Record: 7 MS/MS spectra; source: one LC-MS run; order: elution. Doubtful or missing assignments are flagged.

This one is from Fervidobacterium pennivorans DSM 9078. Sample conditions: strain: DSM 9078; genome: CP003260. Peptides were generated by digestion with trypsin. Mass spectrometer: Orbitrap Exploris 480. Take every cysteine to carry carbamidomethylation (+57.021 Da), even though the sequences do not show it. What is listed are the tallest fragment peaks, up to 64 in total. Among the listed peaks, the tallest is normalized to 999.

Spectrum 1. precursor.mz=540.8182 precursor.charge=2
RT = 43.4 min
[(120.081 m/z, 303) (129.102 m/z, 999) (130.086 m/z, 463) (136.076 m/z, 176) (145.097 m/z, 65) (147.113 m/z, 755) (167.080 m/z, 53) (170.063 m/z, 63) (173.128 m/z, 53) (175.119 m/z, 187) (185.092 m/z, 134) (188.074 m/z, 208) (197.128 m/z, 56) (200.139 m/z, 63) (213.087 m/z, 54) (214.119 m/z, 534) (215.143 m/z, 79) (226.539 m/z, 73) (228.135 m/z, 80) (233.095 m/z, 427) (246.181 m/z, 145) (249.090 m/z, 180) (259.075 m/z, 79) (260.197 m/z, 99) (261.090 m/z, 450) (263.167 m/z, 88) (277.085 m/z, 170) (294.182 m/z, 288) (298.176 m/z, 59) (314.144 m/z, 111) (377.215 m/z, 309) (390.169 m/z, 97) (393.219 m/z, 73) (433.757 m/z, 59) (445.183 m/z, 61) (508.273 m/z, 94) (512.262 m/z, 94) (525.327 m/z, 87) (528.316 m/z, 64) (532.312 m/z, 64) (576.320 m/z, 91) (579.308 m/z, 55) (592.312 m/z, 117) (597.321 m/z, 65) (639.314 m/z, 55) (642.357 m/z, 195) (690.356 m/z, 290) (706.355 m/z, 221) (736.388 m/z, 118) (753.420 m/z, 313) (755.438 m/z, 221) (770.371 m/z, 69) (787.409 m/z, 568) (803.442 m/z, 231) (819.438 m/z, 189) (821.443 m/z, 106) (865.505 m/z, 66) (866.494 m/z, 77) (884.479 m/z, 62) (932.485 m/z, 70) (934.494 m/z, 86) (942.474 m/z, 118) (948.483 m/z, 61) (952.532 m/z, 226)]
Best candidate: KSEIYSILK
Confidence: 70%
Assigned peaks: 129.10 y1-H2O | 130.09 y1-NH3 | 136.08 imm. Y | 147.11 y1 | 260.20 y2 | 532.31 precursor-NH3²⁺ | 690.36 b6-H2O | 821.44 b7 | 865.51 y7 | 952.53 y8
Further peaks fit a co-eluting peptide: MEINAQM[Oxidation]VK, charge 2, m/z 540.26; its peaks: 246.18 y2 | 261.09 b2 | 393.22 y3 | 592.31 y5 | 706.36 y6 | 819.44 y7 | 948.48 y8

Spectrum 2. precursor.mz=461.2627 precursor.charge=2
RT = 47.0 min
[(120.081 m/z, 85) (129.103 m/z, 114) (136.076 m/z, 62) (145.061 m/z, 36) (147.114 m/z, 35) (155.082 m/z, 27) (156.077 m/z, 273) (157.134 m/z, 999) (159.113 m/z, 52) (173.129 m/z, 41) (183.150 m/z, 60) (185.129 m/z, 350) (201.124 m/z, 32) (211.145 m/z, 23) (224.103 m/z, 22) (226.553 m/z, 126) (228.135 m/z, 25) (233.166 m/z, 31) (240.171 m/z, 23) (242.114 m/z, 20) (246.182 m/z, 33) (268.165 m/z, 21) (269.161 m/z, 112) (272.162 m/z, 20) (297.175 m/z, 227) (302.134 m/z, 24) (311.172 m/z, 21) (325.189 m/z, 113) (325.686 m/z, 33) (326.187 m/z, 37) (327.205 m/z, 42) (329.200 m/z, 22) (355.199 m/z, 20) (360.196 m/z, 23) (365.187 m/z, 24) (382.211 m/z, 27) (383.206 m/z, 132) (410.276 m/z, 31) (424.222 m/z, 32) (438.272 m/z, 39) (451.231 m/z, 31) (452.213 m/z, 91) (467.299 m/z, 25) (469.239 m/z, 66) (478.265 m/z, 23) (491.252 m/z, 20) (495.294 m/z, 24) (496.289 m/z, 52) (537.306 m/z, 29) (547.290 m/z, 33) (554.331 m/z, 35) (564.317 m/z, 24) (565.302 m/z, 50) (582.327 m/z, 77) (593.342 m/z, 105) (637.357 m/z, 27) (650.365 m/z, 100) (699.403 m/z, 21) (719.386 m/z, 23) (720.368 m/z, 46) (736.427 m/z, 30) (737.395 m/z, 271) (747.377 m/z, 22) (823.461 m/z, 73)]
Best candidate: no peptide assigned

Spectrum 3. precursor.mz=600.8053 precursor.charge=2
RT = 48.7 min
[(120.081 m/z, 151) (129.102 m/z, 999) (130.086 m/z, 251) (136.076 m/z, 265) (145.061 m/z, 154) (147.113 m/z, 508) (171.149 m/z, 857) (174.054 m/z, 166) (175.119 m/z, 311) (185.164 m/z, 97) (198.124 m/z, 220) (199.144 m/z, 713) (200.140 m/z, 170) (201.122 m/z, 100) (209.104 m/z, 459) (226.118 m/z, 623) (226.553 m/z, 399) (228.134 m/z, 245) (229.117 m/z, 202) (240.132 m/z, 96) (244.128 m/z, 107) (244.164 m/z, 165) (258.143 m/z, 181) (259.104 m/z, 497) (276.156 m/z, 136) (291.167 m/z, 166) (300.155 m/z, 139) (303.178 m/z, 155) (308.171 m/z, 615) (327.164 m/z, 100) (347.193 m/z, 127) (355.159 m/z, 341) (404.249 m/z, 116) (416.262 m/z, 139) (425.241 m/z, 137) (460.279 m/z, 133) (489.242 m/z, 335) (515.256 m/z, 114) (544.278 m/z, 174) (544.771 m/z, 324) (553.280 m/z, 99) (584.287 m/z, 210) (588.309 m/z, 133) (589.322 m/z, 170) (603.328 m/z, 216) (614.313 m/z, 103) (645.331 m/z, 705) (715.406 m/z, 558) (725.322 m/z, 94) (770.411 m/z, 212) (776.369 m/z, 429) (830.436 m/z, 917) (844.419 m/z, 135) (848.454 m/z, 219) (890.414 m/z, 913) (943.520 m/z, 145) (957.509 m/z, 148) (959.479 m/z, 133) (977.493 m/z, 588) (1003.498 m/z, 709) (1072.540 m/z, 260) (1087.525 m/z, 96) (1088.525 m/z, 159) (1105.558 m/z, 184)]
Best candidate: IDAMGVVPNER
Confidence: 80%
Assigned peaks: 175.12 y1 | 201.12 a2 | 229.12 b2 | 300.16 b3 | 515.26 y4 | 770.41 y7 | 1087.53 y10
Further peaks fit a co-eluting peptide: VVINMGVGEGAR, charge 2, m/z 601.32; its peaks: 199.14 b2 | 303.18 y3 | 489.24 y5 | 588.31 y6 | 645.33 y7 | 776.37 y8 | 890.41 y9 | 1003.50 y10

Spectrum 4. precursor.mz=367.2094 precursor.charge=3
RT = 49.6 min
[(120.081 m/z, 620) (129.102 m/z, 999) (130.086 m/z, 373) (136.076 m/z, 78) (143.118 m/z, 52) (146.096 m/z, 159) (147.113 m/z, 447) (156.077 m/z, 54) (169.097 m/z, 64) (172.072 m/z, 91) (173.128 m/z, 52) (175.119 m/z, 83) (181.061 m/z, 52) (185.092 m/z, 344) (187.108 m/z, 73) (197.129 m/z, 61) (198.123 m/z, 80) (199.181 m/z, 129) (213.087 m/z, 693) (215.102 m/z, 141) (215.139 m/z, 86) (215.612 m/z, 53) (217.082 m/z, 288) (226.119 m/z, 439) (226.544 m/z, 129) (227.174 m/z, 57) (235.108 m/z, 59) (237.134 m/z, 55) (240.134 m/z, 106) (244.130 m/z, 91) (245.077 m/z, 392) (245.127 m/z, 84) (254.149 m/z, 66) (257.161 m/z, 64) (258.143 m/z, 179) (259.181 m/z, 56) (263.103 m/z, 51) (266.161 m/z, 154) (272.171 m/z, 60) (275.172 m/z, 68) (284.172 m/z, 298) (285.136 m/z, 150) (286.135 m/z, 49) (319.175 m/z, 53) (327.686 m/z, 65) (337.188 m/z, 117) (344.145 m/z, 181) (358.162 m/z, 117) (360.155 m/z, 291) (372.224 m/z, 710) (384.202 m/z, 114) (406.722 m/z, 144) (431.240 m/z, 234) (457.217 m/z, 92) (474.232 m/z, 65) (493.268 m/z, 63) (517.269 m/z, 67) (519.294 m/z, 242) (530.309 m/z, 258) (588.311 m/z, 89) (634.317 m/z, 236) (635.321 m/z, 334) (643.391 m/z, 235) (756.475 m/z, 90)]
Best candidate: VDEIIVFHK
Confidence: 99%
Molecular formula: C52H82N12O14
Explained intensity: 38%
Backbone bonds with an ion: 7 of 8
Assigned peaks: 120.08 imm. F | 129.10 y1-H2O | 130.09 y1-NH3 | 147.11 y1 | 187.11 a2 | 215.10 b2 | 266.16 y2-H2O | 284.17 y2 | 344.15 b3 | 358.16 internal DEI | 384.20 internal VFH | 431.24 y3 | 530.31 y4 | 643.39 y5 | 756.48 y6

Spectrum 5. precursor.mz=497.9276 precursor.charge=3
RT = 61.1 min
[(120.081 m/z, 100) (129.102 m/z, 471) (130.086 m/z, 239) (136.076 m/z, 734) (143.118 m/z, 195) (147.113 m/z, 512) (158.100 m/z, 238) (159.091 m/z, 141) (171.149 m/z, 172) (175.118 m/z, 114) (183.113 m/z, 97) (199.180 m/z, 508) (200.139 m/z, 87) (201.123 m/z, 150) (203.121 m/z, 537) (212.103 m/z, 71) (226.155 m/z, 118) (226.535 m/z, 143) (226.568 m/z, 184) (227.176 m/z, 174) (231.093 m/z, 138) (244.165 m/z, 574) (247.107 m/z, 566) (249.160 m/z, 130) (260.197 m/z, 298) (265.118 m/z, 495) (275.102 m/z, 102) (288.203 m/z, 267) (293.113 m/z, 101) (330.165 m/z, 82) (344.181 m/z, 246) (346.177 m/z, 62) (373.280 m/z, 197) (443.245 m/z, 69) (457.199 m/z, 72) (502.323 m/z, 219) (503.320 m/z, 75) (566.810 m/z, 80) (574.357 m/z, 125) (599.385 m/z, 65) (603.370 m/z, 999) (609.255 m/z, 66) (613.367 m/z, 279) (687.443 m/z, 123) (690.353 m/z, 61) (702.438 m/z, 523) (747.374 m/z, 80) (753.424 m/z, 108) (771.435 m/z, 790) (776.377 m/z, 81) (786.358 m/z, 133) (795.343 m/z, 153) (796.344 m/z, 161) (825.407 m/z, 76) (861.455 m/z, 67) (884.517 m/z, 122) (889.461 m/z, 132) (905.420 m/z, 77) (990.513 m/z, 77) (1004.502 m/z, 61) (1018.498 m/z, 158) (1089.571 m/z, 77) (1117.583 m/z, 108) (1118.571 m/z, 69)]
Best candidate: MVEPDRYMILPK
Confidence: 75%
Assigned peaks: 129.10 y1-H2O | 130.09 y1-NH3 | 136.08 imm. Y | 147.11 y1 | 203.12 a2 | 226.16 y2-H2O | 244.17 y2 | 566.81 y9²⁺
Further peaks fit a co-eluting peptide: EYVTELLK, charge 2, m/z 497.78; its peaks: 260.20 y2 | 293.11 b2 | 373.28 y3 | 502.32 y4 | 603.37 y5 | 702.44 y6

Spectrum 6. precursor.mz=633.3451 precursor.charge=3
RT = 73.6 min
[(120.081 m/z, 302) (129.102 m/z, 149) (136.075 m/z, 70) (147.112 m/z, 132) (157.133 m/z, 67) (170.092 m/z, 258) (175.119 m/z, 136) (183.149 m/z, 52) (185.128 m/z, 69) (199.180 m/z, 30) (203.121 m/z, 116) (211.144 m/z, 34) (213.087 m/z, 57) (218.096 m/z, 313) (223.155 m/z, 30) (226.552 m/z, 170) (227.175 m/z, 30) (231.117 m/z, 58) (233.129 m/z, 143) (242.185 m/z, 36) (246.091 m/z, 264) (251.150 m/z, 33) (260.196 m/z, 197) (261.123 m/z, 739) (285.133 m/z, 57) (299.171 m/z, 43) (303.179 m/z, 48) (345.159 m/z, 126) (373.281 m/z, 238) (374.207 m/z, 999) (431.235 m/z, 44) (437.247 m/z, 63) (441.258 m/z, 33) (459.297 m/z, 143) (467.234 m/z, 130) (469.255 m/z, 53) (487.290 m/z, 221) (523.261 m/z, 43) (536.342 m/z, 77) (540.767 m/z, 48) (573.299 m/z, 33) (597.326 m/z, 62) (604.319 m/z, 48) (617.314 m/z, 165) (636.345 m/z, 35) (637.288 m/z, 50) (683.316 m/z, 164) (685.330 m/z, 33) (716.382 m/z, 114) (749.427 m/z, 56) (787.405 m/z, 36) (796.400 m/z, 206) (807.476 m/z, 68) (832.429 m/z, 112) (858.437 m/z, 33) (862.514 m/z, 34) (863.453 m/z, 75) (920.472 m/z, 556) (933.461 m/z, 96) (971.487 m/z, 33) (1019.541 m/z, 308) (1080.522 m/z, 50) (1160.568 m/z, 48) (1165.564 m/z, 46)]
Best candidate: MVLTYADNKILLGGYAR
Confidence: 80%
Assigned peaks: 136.08 imm. Y | 175.12 y1 | 203.12 a2 | 231.12 b2 | 487.29 y9-NH3²⁺ | 523.26 y5 | 636.35 y6 | 749.43 y7 | 862.51 y8
Further peaks fit a co-eluting peptide: NMVGFVWQGAR, charge 2, m/z 632.81; its peaks: 246.09 b2 | 303.18 y3 | 345.16 b3 | 431.24 y4 | 617.31 y5 | 716.38 y6 | 863.45 y7 | 920.47 y8 | 1019.54 y9

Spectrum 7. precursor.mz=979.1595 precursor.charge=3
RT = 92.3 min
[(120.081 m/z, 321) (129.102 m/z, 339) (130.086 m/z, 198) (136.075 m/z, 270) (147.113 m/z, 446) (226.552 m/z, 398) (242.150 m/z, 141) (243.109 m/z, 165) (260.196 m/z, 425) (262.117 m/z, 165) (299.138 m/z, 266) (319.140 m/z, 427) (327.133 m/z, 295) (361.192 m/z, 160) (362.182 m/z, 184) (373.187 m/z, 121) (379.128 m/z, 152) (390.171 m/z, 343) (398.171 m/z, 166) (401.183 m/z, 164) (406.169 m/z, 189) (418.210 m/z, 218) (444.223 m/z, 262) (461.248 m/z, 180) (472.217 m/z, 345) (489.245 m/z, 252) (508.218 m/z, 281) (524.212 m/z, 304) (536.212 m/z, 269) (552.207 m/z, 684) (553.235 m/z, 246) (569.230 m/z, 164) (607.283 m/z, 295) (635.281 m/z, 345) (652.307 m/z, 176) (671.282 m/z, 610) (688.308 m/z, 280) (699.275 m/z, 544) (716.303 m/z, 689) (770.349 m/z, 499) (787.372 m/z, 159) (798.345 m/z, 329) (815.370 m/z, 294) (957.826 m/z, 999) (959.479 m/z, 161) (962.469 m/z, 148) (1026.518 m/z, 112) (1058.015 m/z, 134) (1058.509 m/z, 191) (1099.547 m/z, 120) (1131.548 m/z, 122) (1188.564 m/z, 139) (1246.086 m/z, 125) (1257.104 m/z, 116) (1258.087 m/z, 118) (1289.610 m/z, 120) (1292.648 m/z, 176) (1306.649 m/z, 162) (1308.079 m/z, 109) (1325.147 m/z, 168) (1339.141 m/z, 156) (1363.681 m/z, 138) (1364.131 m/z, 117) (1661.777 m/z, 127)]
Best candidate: YM[Oxidation]RVENIFGCFDRPISIFNNSVLK
Confidence: 60%
Assigned peaks: 120.08 imm. F | 129.10 y1-H2O | 130.09 y1-NH3 | 136.08 imm. Y | 147.11 y1 | 260.20 y2 | 957.83 precursor-CH4SO³⁺ | 1058.02 b17²⁺ | 1058.51 b17²⁺ iso1 | 1131.55 b18²⁺ | 1188.56 b19²⁺